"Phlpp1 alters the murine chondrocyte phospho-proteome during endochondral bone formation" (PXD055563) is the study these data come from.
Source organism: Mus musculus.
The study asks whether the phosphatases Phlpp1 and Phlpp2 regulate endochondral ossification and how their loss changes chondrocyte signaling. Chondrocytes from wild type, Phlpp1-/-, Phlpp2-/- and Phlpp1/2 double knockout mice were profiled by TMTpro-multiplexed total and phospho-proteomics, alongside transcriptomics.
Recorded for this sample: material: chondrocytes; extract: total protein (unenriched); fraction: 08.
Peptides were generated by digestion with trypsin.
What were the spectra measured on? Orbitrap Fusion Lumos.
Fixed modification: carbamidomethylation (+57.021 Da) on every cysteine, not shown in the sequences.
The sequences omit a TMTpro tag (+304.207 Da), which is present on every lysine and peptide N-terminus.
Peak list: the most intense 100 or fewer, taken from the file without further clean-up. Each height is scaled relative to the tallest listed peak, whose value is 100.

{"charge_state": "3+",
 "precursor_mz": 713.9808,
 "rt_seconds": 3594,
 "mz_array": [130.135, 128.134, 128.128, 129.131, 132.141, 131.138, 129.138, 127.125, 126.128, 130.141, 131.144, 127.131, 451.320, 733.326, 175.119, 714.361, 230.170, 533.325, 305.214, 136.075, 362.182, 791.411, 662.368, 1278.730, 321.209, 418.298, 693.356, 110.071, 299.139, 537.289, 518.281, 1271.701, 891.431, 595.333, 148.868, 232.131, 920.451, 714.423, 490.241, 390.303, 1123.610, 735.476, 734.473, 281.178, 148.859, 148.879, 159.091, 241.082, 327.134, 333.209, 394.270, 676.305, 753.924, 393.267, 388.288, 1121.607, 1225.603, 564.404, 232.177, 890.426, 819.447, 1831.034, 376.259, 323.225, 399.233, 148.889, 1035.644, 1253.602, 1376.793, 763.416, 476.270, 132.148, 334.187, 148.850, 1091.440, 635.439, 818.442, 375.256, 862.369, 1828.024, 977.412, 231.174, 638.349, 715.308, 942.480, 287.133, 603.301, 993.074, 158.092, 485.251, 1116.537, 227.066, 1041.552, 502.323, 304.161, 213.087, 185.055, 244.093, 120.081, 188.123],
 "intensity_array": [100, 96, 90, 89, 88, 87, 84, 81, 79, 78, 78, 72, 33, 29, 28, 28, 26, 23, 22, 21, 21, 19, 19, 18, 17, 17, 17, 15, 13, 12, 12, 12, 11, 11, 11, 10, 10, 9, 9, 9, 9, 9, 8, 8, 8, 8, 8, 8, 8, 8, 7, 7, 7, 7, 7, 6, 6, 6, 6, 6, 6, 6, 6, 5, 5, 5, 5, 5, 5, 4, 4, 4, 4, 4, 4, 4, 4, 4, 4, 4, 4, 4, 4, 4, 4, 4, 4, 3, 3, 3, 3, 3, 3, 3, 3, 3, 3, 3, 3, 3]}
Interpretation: LDEEEEDNEGGEWER, almost certain
Modifications: only the fixed ones
Theoretical neutral mass: 2138.9201 Da
Mass error: +0.2 ppm
Intensity explained: 69%
Organism: Mus musculus
Observed mass: 2138.921 Da
Order not fixed by the main ion series: D7-N8, G11-E12
Assigned peaks:
reporter	130.135
reporter	128.134
reporter	128.128
reporter	129.131
reporter	132.141
reporter	131.138
reporter	129.138
reporter	127.125
reporter	126.128
reporter	130.141
reporter	131.144
reporter	127.131
y6	733.326
y1	175.119
b2	533.325
cleaved tag	305.214
b4	791.411
b3	662.368
b1	418.298
b5	920.451
y3	490.241
a1	390.303
immonium W	159.091
y5	676.305
a4	763.416
reporter	132.148
y9	1091.440
y7	862.369
y2-NH3	287.133
y1-NH3	158.092
y2	304.161
internal EGG	244.093